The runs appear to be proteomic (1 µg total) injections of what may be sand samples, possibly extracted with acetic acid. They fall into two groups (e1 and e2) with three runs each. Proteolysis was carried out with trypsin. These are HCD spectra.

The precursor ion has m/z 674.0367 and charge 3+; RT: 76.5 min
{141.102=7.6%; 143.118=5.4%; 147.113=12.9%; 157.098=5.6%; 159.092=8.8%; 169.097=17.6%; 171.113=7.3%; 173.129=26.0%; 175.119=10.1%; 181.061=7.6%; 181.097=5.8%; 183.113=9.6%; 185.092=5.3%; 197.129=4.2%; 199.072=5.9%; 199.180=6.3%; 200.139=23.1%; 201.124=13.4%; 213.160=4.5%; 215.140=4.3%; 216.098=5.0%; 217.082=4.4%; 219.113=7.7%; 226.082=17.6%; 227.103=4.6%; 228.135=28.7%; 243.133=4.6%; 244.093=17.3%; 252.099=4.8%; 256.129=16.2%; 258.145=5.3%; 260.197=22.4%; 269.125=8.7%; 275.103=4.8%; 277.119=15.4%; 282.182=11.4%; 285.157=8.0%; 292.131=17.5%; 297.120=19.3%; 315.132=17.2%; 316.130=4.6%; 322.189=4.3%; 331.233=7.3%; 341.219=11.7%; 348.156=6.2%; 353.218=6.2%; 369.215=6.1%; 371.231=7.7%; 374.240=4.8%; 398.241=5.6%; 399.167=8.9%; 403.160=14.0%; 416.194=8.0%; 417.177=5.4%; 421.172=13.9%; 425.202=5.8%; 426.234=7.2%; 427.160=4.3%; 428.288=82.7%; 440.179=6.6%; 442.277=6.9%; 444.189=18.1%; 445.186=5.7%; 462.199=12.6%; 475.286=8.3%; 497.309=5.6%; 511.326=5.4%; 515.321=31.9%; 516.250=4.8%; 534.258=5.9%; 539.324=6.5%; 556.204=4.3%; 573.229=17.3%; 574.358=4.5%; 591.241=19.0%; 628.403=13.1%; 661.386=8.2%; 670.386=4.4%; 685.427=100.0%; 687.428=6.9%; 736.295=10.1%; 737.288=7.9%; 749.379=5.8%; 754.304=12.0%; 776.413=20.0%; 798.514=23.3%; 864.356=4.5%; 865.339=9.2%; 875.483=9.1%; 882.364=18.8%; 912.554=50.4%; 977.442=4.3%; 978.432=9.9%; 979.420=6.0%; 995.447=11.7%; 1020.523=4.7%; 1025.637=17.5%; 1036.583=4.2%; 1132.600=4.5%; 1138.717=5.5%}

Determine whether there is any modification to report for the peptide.
No modification to report.

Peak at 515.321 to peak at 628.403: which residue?
Gap 113.082: leucine or isoleucine (L/I), residue mass 113.084.

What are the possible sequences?
ENAFEYQIINIGLSPALK
Reliability: probable

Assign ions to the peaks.
141.102 internal PA-CO | 143.118 internal IG-CO | 147.113 y1 | 157.098 internal SP-CO | 169.097 internal PA | 171.113 internal IG | 173.129 internal LS-CO | 183.113 internal LS-H2O | 185.092 internal SP | 200.139 internal IN-CO | 201.124 internal LS | 216.098 a2 | 219.113 internal AF | 226.082 b2-H2O | 228.135 internal IN | 244.093 b2 | 256.129 internal SPA | 258.145 internal GLS | 260.197 y2 | 277.119 internal FE | 282.182 internal PAL | 285.157 internal NIG | 292.131 internal YQ | 297.120 b3-H2O | 315.132 b3 | 331.233 y3 | 341.219 internal IIN | 348.156 internal AFE | 369.215 internal LSPA | 371.231 internal IGLS | 398.241 internal INIG | 403.160 internal EYQ-H2O | 421.172 internal EYQ | 428.288 y4 | 440.179 internal FEY | 444.189 b4-H2O | 462.199 b4 | 497.309 y5-H2O | 515.321 y5 | 534.258 internal EYQI | 573.229 b5-H2O | 591.241 b5 | 628.403 y6 | 685.427 y7 | 736.295 b6-H2O | 754.304 b6 | 798.514 y8 | 864.356 b7-H2O | 865.339 b7-NH3 | 882.364 b7 | 912.554 y9 | 977.442 b8-H2O | 978.432 b8-NH3 | 995.447 b8 | 1025.637 y10 | 1138.717 y11

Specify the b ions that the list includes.
b2, b3, b4, b5, b6, b7 and b8.

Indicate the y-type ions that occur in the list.
y1, y2, y3, y4, y5, y6, y7, y8, y9, y10 and y11.

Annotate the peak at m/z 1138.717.
The ion y11 gives the peak at m/z 1138.717; it corresponds to the last 11 residues (IINIGLSPALK), charge 1+.